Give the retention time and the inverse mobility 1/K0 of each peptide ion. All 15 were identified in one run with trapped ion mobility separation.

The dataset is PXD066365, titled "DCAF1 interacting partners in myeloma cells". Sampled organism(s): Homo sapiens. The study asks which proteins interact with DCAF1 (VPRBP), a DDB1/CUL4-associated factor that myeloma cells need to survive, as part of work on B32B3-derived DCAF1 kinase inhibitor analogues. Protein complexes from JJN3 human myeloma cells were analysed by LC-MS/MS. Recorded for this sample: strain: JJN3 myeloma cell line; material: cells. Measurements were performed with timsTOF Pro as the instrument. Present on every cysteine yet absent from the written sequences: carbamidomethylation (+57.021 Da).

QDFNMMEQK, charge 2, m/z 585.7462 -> 1/K0 0.869, RT 51.1 min
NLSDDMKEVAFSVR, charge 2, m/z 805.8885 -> 1/K0 1.066, RT 86.4 min
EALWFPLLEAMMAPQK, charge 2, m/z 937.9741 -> 1/K0 1.130, RT 118.0 min
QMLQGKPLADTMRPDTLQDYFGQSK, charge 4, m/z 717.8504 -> 1/K0 0.931, RT 88.1 min
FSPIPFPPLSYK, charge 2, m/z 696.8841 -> 1/K0 0.960, RT 99.6 min
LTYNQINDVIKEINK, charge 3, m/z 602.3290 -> 1/K0 0.853, RT 90.1 min
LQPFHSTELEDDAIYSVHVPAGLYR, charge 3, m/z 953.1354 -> 1/K0 1.112, RT 94.7 min
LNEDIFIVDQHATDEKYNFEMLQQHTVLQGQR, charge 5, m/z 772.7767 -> 1/K0 0.988, RT 94.1 min
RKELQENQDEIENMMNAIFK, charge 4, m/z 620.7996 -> 1/K0 0.884, RT 99.4 min
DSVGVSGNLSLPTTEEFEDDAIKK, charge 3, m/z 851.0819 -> 1/K0 0.956, RT 91.3 min
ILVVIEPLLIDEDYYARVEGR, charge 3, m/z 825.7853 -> 1/K0 1.010, RT 109.6 min
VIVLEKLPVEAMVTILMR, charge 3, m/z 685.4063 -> 1/K0 0.967, RT 113.6 min
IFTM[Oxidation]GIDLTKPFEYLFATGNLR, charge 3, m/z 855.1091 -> 1/K0 0.979, RT 112.6 min
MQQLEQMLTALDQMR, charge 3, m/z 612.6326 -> 1/K0 0.891, RT 107.2 min
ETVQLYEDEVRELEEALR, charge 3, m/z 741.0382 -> 1/K0 0.883, RT 105.7 min